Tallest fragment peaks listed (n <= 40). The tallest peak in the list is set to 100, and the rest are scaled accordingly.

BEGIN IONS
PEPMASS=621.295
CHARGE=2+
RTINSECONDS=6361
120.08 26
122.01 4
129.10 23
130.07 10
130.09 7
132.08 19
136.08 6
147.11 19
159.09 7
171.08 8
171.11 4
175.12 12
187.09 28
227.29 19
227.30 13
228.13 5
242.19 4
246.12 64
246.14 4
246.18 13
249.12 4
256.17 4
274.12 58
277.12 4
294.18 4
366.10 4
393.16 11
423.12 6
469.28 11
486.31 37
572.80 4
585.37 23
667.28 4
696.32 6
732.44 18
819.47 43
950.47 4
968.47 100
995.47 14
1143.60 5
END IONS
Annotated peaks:
  175.12 y1+ +R
  486.31 y4+ +PTI
  585.37 y5+ +V
  732.44 y6+ +F
  819.47 y7+ +S
  968.47 y8+ +C(mmts)
  274.12 b2+ +SW
  423.12 b3+ +C(mmts)
  469.28 y4-NH3+
  950.47 y8-H2O+
  246.12 a2+
  120.08 imm(F)
  159.09 imm(W)
Top candidate: SWC(mmts)SFVPTIR
Certainty: 99%
Lower-ranked matches: none
Modified residues: methylthio (MMTS) blocking on C3
Elemental formula: C56H84N14O14S2
Explained intensity: 62%

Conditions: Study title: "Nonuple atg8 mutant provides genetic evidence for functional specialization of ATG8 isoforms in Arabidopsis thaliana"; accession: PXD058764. Biological source: Arabidopsis thaliana. Sample details: strain: Col-0; material: seedlings, 7-day-old; extract: streptavidin pull-down of biotinylated proteins, on-bead trypsin digest. Cleavage enzyme: trypsin. Spectra were recorded on Orbitrap Exploris 480 using HCD fragmentation.